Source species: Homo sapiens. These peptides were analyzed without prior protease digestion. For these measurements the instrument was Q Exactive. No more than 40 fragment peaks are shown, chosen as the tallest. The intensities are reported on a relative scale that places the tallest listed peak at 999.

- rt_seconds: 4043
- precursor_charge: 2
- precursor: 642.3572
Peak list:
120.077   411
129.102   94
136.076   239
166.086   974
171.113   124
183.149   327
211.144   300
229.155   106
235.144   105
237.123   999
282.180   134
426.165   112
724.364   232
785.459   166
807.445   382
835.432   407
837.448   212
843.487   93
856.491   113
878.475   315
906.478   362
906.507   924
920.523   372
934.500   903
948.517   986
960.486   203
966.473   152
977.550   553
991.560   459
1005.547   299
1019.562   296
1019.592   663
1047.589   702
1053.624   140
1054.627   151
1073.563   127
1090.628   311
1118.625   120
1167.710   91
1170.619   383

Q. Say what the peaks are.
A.
y(1) +F	166.086
y(2) +A	237.123
y(8)	960.486
y(9) +L	1073.563
y(10) +P	1170.619
b(2) +IP	211.144
b(7)	785.459
b(8) +Y	948.517
b(9) +V	1047.589
b(10) +A	1118.625
a(2)	183.149
a(8)	920.523
a(9)	1019.592
a(10)	1090.628
int(PLA)	282.180
int(DFY)	426.165
immonium Y	136.076

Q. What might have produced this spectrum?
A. IPLAKDFYVAF, 99%

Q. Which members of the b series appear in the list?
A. b2, b7, b8, b9 and b10.

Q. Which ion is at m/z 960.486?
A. The signal at m/z 960.486 corresponds to y(8), namely the last 8 residues (AKDFYVAF), charge 1+.